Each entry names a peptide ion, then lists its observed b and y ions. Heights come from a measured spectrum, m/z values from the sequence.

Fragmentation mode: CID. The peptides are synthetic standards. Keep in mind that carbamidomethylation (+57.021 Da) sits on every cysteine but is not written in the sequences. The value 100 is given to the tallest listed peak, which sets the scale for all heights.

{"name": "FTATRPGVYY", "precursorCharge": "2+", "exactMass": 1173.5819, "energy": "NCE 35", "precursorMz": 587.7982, "MZ": [182.081, 249.123, 289.158, 320.160, 345.145, 415.730, 421.208, 428.222, 444.213, 463.740, 497.261, 501.234, 514.264, 577.309, 598.287, 674.362, 731.383, 754.388, 830.452, 855.436, 926.473, 993.515, 1027.521], "RelativeIntensity": [7, 22, 1, 1, 64, 2, 4, 1, 1, 4, 100, 1, 4, 74, 63, 1, 1, 13, 86, 20, 73, 23, 4], "annotation": ["y1", "b2", "b5(2+)", "b3", "y2", "b8(2+)", "b4", "y7(2+)", "y3", "y8(2+)", "b9(2+)", "y4", "y9(2+)", "b5", "y5", "b6", "b7", "y6", "b8", "y7", "y8", "b9", "y9"]}

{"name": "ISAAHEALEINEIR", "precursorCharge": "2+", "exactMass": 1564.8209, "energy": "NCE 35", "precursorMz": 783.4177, "MZ": [272.160, 288.203, 343.198, 397.214, 417.246, 479.272, 480.257, 518.277, 531.289, 575.299, 609.299, 639.820, 644.373, 647.841, 680.336, 726.876, 773.415, 793.420, 886.499, 922.463, 957.536, 1035.547, 1086.579, 1149.590, 1223.638, 1278.632, 1294.675, 1391.717], "RelativeIntensity": [4, 40, 4, 12, 19, 15, 46, 9, 42, 9, 60, 12, 52, 11, 53, 16, 58, 15, 57, 38, 100, 17, 77, 6, 19, 11, 3, 6], "annotation": ["b3", "y2", "b4", "b8(2+)", "y3", "y8(2+)", "b5", "b10(2+)", "y4", "b11(2+)", "b6", "b12(2+)", "y5", "y11(2+)", "b7", "y13(2+)", "y6", "b8", "y7", "b9", "y8", "b10", "y9", "b11", "y10", "b12", "y11", "b13"]}

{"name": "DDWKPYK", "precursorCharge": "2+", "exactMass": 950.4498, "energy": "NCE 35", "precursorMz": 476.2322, "MZ": [147.113, 231.061, 268.166, 273.121, 310.176, 361.205, 403.179, 407.229, 417.140, 418.719, 535.324, 545.235, 642.288, 721.403, 805.352, 836.430], "RelativeIntensity": [3, 5, 1, 1, 3, 100, 1, 41, 6, 35, 18, 1, 1, 20, 10, 1], "annotation": ["y1", "b2", "y4(2+)", "b4(2+)", "y2", "y5(2+)", "b6(2+)", "y3", "b3", "y6(2+)", "y4", "b4", "b5", "y5", "b6", "y6"]}

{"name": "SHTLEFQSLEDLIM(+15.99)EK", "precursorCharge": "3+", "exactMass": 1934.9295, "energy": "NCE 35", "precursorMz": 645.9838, "MZ": [212.099, 220.119, 225.098, 276.155, 325.183, 326.146, 358.174, 382.697, 422.203, 423.191, 439.230, 447.218, 465.719, 503.760, 522.261, 536.275, 547.276, 568.273, 586.783, 611.305, 649.359, 684.839, 700.838, 715.341, 749.361, 757.380, 764.386, 805.903, 830.898, 843.400, 856.427, 893.428, 895.419, 924.956, 930.432, 1006.513, 1043.516, 1093.545, 1172.558, 1221.603, 1287.585, 1368.672, 1400.669, 1497.714, 1513.753], "RelativeIntensity": [1, 1, 2, 22, 1, 2, 5, 3, 19, 90, 3, 5, 18, 10, 34, 73, 17, 19, 69, 11, 1, 7, 86, 11, 9, 94, 61, 2, 34, 19, 3, 100, 35, 1, 17, 13, 8, 18, 2, 1, 1, 1, 1, 1, 1], "annotation": ["y3(2+)", "b4(2+)", "b2", "y2", "y5(2+)", "b3", "b6(2+)", "y6(2+)", "b7(2+)", "y3", "b4", "y7(2+)", "b8(2+)", "y8(2+)", "b9(2+)", "y4", "y9(2+)", "b5", "b10(2+)", "y10(2+)", "y5", "y11(2+)", "b12(2+)", "b6", "y12(2+)", "b13(2+)", "y6", "y13(2+)", "b14(2+)", "b7", "y14(2+)", "y7", "b15(2+)", "y15(2+)", "b8", "y8", "b9", "y9", "b10", "y10", "b11", "y11", "b12", "y12", "b13"]}

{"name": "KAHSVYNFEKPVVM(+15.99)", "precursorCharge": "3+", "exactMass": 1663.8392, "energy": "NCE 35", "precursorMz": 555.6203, "MZ": [166.053, 169.103, 200.139, 262.153, 265.122, 295.173, 337.198, 343.685, 359.694, 364.190, 400.706, 424.230, 433.228, 461.243, 474.240, 490.250, 523.299, 538.762, 571.781, 589.338, 602.809, 621.315, 651.336, 664.831, 686.362, 700.870, 718.380, 733.361, 750.404, 768.879, 800.405, 865.449, 947.473, 979.492, 1076.516, 1142.555, 1204.611, 1301.664], "RelativeIntensity": [8, 1, 1, 2, 7, 1, 3, 5, 1, 1, 10, 4, 9, 6, 35, 5, 11, 22, 5, 21, 3, 1, 1, 2, 9, 20, 34, 6, 100, 10, 8, 17, 2, 3, 3, 1, 1, 1], "annotation": ["y1", "b3(2+)", "b2", "b5(2+)", "y2", "y5(2+)", "b3", "b6(2+)", "y6(2+)", "y3", "b7(2+)", "b4", "y7(2+)", "y4", "b8(2+)", "y8(2+)", "b5", "b9(2+)", "y9(2+)", "y5", "b10(2+)", "y10(2+)", "b11(2+)", "y11(2+)", "b6", "b12(2+)", "y6", "y12(2+)", "b13(2+)", "y13(2+)", "b7", "y7", "b8", "y8", "b9", "y9", "b10", "b11"]}

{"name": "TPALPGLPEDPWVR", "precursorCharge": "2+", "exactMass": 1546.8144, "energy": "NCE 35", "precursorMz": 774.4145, "MZ": [270.145, 274.187, 383.229, 449.725, 460.267, 480.282, 506.267, 534.777, 537.303, 557.319, 583.304, 639.846, 650.387, 672.346, 675.364, 723.891, 747.440, 801.389, 876.483, 898.442, 991.509, 1011.526, 1068.547, 1088.562, 1165.600, 1274.642, 1278.684, 1349.721, 1373.710], "RelativeIntensity": [10, 1, 18, 1, 1, 1, 1, 1, 2, 40, 17, 6, 16, 2, 1, 2, 1, 1, 1, 40, 25, 2, 5, 1, 100, 1, 2, 1, 1], "annotation": ["b3", "y2", "b4", "y7(2+)", "y3", "b5", "y8(2+)", "y9(2+)", "b6", "y4", "y10(2+)", "y11(2+)", "b7", "y5", "y12(2+)", "y13(2+)", "b8", "y6", "b9", "y7", "b10", "y8", "y9", "b11", "y10", "b12", "y11", "y12", "b13"]}

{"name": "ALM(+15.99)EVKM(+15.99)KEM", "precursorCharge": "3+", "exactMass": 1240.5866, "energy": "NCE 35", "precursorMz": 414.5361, "MZ": [150.058, 185.128, 279.101, 332.164, 341.667, 344.689, 391.201, 407.196, 418.206, 455.722, 461.206, 482.254, 529.240, 546.775, 554.231, 560.275, 585.782, 682.326, 781.395, 835.405, 910.437, 963.500], "RelativeIntensity": [1, 8, 1, 1, 2, 1, 18, 1, 1, 5, 3, 1, 100, 3, 3, 1, 19, 1, 1, 1, 1, 1], "annotation": ["y1", "b2", "y2", "b3", "y5(2+)", "b6(2+)", "y6(2+)", "y3", "b7(2+)", "y7(2+)", "b4", "b8(2+)", "y8(2+)", "b9(2+)", "y4", "b5", "y9(2+)", "y5", "y6", "b7", "y7", "b8"]}

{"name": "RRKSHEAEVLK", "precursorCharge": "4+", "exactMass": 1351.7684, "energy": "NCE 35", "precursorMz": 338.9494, "MZ": [147.113, 147.773, 157.108, 180.136, 221.156, 222.470, 244.658, 260.197, 265.484, 275.820, 280.176, 289.163, 313.210, 332.177, 333.201, 359.265, 365.200, 397.723, 399.563, 402.895, 413.227, 433.241, 441.304, 488.308, 497.762, 520.790, 528.336, 547.297, 559.345, 603.839, 665.395, 688.388], "RelativeIntensity": [14, 1, 2, 2, 1, 18, 2, 26, 35, 1, 29, 100, 1, 42, 46, 23, 26, 11, 1, 15, 3, 7, 1, 25, 44, 1, 1, 74, 9, 1, 1, 1], "annotation": ["y1", "b3(3+)", "b2(2+)", "y3(2+)", "b3(2+)", "b5(3+)", "y4(2+)", "y2", "b6(3+)", "y7(3+)", "y5(2+)", "b7(3+)", "b2", "b8(3+)", "b5(2+)", "y3", "b9(3+)", "b6(2+)", "y10(3+)", "b10(3+)", "y7(2+)", "b7(2+)", "b3", "y4", "b8(2+)", "y9(2+)", "b4", "b9(2+)", "y5", "b10(2+)", "b5", "y6"]}